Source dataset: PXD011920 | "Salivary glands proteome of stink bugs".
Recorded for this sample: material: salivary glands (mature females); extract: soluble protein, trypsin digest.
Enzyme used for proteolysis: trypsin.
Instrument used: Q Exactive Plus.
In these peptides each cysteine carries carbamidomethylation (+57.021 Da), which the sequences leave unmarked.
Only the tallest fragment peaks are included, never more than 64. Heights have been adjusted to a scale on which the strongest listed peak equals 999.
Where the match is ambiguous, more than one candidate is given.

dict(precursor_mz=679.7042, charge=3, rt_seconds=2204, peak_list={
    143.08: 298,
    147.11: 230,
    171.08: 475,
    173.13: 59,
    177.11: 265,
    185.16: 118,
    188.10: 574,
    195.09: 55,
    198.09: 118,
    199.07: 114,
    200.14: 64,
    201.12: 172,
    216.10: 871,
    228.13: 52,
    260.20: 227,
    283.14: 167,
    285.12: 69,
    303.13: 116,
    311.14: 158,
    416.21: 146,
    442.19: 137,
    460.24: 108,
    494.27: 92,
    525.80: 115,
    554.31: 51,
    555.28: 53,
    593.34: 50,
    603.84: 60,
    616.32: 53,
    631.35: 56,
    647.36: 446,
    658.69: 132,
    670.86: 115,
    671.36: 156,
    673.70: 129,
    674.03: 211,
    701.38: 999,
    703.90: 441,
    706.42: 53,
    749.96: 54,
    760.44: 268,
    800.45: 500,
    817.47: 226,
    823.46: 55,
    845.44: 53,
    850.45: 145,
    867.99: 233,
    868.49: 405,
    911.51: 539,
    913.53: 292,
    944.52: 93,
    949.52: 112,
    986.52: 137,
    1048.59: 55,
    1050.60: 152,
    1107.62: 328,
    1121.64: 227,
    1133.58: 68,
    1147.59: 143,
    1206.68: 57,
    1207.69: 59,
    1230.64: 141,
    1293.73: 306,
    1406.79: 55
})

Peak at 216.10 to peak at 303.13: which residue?
The spacing of 87.03 matches serine (S), whose residue mass is 87.03.

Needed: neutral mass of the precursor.
(m/z − 1.00728) × 3 = 2036.091 Da.

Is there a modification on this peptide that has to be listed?
None to report.

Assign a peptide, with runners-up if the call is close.
NTSTNLISVGHIVPNTEIK (prob. 99%)

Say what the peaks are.
ion	m/z
y1 +K	147.11
y2 +I	260.20
y6	701.38
y7 +V	800.45
y8 +I	913.53
y9 +H	1050.60
y9^2+	525.80
y10 +G	1107.62
y10^2+	554.31
y11 +V	1206.68
y11^2+	603.84
y12 +S	1293.73
y12^2+	647.36
y13 +I	1406.79
y13^2+	703.90
y14^2+ +L	760.44
y15^2+ +N	817.47
y16^2+ +T	867.99
y17^2+ +S	911.51
b2 +NT	216.10
b3 +S	303.13
b2-18	198.09
b2-17	199.07
b3-18	285.12
a2	188.10
parent-18^3+	673.70
parent-17^3+	674.03
IS-28 internal	173.13
GH internal	195.09
NL-28 internal	200.14
IS internal	201.12
NL internal	228.13
STNL internal	416.21
PNTE internal	442.19
PNTEI internal	555.28
y16^2+ isotope	868.49

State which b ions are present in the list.
b2 and b3.